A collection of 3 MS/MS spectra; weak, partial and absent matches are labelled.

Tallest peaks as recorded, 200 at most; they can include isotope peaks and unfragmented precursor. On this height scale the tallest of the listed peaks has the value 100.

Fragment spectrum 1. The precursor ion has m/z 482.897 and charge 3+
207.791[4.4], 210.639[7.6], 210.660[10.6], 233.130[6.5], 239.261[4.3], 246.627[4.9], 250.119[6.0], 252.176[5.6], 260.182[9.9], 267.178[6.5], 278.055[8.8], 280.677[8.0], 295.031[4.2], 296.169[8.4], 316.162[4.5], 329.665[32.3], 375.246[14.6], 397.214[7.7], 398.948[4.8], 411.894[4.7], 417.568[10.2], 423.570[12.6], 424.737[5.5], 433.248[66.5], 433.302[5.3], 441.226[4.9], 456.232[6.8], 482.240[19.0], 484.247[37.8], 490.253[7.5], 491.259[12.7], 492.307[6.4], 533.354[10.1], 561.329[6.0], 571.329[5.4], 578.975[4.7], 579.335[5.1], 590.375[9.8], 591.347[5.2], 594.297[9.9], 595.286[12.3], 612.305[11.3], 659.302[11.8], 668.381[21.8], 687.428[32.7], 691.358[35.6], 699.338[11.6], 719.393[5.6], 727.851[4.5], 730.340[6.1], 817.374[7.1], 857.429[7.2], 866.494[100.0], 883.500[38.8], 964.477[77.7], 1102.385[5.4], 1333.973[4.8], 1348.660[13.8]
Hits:
- LR[Label:13C(6)]S[Phospho]FSASQSTDR[Label:13C(6)] - weak, 60%
- LR[Label:13C(6)]SFS[Phospho]ASQSTDR[Label:13C(6)] - very weak, 5%
- LR[Label:13C(6)]SFSAS[Phospho]QSTDR[Label:13C(6)] - very weak, 5%
Peaks accounted for for the leading candidate:
- y5-NH3+, 595.29
- b5-H2O+, 659.30
- y6+, 699.34
- y5+, 612.31
- y5-H2O+, 594.30
- y2+, 296.17
- y3+, 397.21
- b7-H2O+, 817.37
- b4-H3PO4+, 492.31
- b6-H2O+, 730.34
- b5-H3PO4+, 579.34

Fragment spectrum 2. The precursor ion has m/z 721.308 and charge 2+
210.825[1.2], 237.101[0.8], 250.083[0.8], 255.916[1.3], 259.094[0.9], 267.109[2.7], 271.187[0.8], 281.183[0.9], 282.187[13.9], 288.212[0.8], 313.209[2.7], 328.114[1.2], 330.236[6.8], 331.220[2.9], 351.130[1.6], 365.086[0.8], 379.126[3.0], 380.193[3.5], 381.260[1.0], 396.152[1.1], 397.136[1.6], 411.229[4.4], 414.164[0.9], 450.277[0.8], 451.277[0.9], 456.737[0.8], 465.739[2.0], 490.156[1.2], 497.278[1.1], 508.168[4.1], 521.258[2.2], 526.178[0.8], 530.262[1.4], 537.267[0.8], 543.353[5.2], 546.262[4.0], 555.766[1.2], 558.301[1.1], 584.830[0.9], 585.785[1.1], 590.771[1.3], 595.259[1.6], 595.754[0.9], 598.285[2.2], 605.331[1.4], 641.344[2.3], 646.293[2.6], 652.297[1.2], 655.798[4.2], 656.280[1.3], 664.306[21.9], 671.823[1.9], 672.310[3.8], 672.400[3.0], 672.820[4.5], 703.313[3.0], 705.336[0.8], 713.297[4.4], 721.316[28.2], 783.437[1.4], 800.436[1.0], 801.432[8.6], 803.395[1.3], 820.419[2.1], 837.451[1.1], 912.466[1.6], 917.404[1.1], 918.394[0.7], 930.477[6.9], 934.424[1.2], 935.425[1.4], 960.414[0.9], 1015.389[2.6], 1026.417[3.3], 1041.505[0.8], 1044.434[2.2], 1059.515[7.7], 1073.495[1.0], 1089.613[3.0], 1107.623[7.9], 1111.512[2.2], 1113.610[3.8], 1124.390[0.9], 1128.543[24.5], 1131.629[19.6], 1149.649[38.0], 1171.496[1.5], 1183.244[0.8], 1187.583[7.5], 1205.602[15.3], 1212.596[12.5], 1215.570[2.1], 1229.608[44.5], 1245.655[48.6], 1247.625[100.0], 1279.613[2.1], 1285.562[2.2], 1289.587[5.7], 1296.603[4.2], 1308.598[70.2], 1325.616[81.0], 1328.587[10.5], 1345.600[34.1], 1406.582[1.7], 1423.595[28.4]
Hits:
- QSS[Phospho]EEEEK[Label:2H(4)]ETR[Label:13C(6)] - moderate, 70%
- QS[Phospho]SEEEEK[Label:2H(4)]ETR[Label:13C(6)] - very weak, 20%
Peaks accounted for for the leading candidate:
- y9-H3PO4+, 1128.54
- y2+, 282.19
- y6+, 801.43
- y8+, 1059.52
- y7+, 930.48
- y4+, 543.35
- y3+, 411.23
- p-H3PO4++, 672.31
- y5+, 672.40
- y8-H2O++, 521.26
- y10-H3PO4+, 1215.57
- y7++, 465.74
- y7-H2O+, 912.47
- y6-H2O+, 783.44
- y8++, 530.26
- b4-H3PO4+, 414.16
- y8-H2O+, 1041.51
- b3-H2O+, 365.09
- y7-H2O++, 456.74

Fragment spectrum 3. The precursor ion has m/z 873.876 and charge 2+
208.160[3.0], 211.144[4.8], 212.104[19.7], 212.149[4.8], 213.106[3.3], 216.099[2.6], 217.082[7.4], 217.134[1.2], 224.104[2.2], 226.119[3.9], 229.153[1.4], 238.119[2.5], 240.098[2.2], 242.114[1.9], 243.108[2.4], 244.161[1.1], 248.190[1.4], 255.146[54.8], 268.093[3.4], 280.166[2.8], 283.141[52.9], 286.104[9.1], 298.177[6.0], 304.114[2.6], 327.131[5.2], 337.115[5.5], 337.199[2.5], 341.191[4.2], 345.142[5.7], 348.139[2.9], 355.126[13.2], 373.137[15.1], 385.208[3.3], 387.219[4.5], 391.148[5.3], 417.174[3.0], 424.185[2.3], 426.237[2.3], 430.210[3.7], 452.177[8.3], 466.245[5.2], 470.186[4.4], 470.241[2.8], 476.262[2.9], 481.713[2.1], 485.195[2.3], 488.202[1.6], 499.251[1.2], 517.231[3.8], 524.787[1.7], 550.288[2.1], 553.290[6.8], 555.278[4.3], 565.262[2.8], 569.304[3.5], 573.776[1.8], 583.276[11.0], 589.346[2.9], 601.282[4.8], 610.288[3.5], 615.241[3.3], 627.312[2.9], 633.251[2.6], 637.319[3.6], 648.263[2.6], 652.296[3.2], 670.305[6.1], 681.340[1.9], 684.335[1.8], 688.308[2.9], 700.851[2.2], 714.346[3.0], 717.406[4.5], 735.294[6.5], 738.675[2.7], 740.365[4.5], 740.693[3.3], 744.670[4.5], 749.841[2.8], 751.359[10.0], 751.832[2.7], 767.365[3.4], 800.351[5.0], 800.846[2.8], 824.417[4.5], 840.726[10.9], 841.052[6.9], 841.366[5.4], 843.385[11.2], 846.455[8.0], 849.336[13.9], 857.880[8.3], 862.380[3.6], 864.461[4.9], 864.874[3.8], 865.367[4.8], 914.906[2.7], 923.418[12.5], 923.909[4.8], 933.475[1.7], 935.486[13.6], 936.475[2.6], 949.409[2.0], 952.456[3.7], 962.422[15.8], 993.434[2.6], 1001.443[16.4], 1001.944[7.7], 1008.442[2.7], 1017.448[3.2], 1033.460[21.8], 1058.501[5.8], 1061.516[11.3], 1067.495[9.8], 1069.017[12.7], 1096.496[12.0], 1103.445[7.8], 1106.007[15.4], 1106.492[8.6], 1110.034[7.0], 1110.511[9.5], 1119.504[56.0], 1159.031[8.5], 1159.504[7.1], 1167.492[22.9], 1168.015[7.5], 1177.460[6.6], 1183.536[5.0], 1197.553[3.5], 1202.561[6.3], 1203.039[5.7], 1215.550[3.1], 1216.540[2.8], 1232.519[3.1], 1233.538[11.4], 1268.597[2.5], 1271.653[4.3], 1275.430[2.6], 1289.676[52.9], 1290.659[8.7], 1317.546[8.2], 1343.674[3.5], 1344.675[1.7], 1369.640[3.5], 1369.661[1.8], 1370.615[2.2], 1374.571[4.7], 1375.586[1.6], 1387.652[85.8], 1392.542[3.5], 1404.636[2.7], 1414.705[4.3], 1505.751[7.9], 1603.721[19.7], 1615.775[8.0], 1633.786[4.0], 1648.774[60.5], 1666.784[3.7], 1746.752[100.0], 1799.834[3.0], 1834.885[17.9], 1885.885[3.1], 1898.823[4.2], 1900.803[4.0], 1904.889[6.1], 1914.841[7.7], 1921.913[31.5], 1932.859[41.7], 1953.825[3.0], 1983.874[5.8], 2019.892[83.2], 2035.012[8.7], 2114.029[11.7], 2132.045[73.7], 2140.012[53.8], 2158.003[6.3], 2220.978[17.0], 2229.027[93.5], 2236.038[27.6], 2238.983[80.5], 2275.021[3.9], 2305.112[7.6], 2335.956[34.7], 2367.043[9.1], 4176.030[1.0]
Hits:
- FPQGPPSQMGS[Phospho]PMGSR[Label:13C(6)] - very weak, 30%
- FPQGPPS[Phospho]QMGSPMGSR[Label:13C(6)] - very weak, 5%
Peaks accounted for for the leading candidate:
- p+, 1746.75
- b11-H3PO4+, 1096.50
- y15-H3PO4++, 751.36
- y12+, 1317.55
- y5+, 553.29
- b11-NH3+, 1177.46
- y15++, 800.35
- p-NH3++, 865.37
- y13+, 1374.57
- p-H2O++, 864.87
- b4+, 430.21
- y12-H3PO4++, 610.29
- y15++ isotope, 800.85
- y14-H3PO4+, 1404.64
- y13+ isotope, 1375.59
- a2+, 217.13

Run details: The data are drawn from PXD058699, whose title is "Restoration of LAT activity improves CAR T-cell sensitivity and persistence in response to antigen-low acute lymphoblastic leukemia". Sample: Homo sapiens. The enzyme used for digestion was trypsin. Acquisition instrument: Q Exactive HF-X. Note that fragments of known charge are reported as if singly charged.